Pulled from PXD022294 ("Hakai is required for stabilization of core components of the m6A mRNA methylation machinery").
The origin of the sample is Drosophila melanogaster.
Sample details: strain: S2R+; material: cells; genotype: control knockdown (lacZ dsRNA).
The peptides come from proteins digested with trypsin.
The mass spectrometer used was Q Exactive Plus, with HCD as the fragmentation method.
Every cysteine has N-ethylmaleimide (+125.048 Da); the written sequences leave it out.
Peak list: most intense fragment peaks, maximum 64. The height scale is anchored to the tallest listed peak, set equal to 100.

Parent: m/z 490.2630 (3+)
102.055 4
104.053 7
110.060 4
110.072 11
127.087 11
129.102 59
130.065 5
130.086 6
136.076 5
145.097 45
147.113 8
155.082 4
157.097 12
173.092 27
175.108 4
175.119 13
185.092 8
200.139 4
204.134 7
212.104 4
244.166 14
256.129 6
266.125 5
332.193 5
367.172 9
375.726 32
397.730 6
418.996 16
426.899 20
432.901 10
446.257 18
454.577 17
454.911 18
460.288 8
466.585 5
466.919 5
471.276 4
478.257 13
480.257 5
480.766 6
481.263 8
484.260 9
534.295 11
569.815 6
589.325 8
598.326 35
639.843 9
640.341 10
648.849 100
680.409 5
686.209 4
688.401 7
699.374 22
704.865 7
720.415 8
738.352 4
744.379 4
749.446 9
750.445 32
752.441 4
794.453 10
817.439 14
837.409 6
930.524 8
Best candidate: ATTGAHIEVEKQGK, probability 99%
Molecular formula: C62H105N19O22
Mass error: -0.7 ppm
Intensity explained: 57%
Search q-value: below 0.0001
Precursor neutral mass: 1467.767 Da
Explained peaks:
102.055 → imm(E)
110.072 → imm(H)
129.102 → y1-H2O
130.086 → y1-NH3
145.097 → a2
147.113 → y1
155.082 → b2-H2O
173.092 → b2
204.134 → y2
256.129 → b3-H2O
266.125 → int GAH
332.193 → y3
367.172 → int TGAH
432.901 → y12 3+
460.288 → y4
466.585 → y13 3+
466.919 → y13 3+ isotope
484.260 → parent-H2O 3+
534.295 → y9 2+
569.815 → y10 2+
589.325 → y5
598.326 → y11 2+
639.843 → y12-H2O 2+
640.341 → y12-NH3 2+
648.849 → y12 2+
688.401 → y6
699.374 → y13 2+
817.439 → y7
930.524 → y8